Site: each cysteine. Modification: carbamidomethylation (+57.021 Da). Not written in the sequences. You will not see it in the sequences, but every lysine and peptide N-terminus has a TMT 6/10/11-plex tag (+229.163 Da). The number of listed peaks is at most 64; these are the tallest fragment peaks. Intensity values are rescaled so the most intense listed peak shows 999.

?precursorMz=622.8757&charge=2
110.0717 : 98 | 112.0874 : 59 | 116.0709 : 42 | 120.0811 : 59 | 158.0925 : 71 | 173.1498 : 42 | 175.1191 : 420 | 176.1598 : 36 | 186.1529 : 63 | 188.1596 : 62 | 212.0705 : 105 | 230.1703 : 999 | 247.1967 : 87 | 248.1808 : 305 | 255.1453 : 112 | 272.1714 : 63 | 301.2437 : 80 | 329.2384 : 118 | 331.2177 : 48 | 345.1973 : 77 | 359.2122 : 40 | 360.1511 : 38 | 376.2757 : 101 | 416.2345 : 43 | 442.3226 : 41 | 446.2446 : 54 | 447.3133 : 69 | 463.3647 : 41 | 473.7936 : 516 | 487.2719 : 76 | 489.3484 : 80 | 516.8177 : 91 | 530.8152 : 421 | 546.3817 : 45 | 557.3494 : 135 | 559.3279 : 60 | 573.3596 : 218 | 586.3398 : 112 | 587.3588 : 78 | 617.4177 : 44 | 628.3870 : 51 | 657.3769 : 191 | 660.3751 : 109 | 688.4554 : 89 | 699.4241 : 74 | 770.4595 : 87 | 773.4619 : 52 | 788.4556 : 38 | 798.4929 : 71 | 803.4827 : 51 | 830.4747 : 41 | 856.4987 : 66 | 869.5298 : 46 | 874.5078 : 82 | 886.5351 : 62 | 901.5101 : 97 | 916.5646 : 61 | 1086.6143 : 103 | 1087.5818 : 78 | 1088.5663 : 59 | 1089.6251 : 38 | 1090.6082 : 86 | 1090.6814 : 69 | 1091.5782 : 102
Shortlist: {"ESITITVPR": "secure, 99%"}
Modifications: only the fixed ones | Calculated mass: 1243.7339 Da | Share of listed intensity explained: 33% | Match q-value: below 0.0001 | Protein: Glucose-6-phosphate isomerase (pgi, Q31LL0) | Protein's organism: Synechococcus elongatus | Order not shown by the fragments: none
Peak annotations:
110.0717 : 98 "n/a" | 112.0874 : 59 "immonium R-NH3" | 116.0709 : 42 "n/a" | 120.0811 : 59 "n/a" | 158.0925 : 71 "y1-NH3" | 173.1498 : 42 "n/a" | 175.1191 : 420 "y1" | 176.1598 : 36 "n/a" | 186.1529 : 63 "n/a" | 188.1596 : 62 "n/a" | 212.0705 : 105 "n/a" | 230.1703 : 999 "cleaved tag" | 247.1967 : 87 "n/a" | 248.1808 : 305 "n/a" | 255.1453 : 112 "y2-NH3" | 272.1714 : 63 "y2" | 301.2437 : 80 "n/a" | 329.2384 : 118 "n/a" | 331.2177 : 48 "a1" | 345.1973 : 77 "n/a" | 359.2122 : 40 "b1" | 360.1511 : 38 "n/a" | 376.2757 : 101 "n/a" | 416.2345 : 43 "n/a" | 442.3226 : 41 "n/a" | 446.2446 : 54 "b2" | 447.3133 : 69 "n/a" | 463.3647 : 41 "n/a" | 473.7936 : 516 "n/a" | 487.2719 : 76 "n/a" | 489.3484 : 80 "n/a" | 516.8177 : 91 "n/a" | 530.8152 : 421 "n/a" | 546.3817 : 45 "n/a" | 557.3494 : 135 "n/a" | 559.3279 : 60 "b3" | 573.3596 : 218 "n/a" | 586.3398 : 112 "n/a" | 587.3588 : 78 "n/a" | 617.4177 : 44 "n/a" | 628.3870 : 51 "n/a" | 657.3769 : 191 "n/a" | 660.3751 : 109 "b4" | 688.4554 : 89 "n/a" | 699.4241 : 74 "n/a" | 770.4595 : 87 "n/a" | 773.4619 : 52 "b5" | 788.4556 : 38 "n/a" | 798.4929 : 71 "n/a" | 803.4827 : 51 "n/a" | 830.4747 : 41 "n/a" | 856.4987 : 66 "b6-H2O" | 869.5298 : 46 "n/a" | 874.5078 : 82 "b6" | 886.5351 : 62 "y8" | 901.5101 : 97 "n/a" | 916.5646 : 61 "n/a" | 1086.6143 : 103 "n/a" | 1087.5818 : 78 "n/a" | 1088.5663 : 59 "n/a" | 1089.6251 : 38 "n/a" | 1090.6082 : 86 "n/a" | 1090.6814 : 69 "n/a" | 1091.5782 : 102 "n/a"
Likely co-fragmented peptide: VLDAAVAK, 2+, precursor 622.90. Ions: y1 376.2757, b2 442.3226, y2 447.3133, y3 546.3817, b3 557.3494, y4 617.4177, b4 628.3870, y5 688.4554, b5 699.4241, b6 798.4929, y6 803.4827, b7 869.5298, y7 916.5646

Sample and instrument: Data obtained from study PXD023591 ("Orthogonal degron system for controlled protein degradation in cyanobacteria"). The sample was taken from Synechococcus elongatus PCC 7942 = FACHB-805. Recorded for this sample: strain: PCC 7942; method: TMT labelling, nanoLC-MS/MS Q Exactive HF-X, HCD DDA; mixed conditions: uninduced, 2 h induced, 4 h induced degron system (3 replicates each). The proteins were cleaved with trypsin.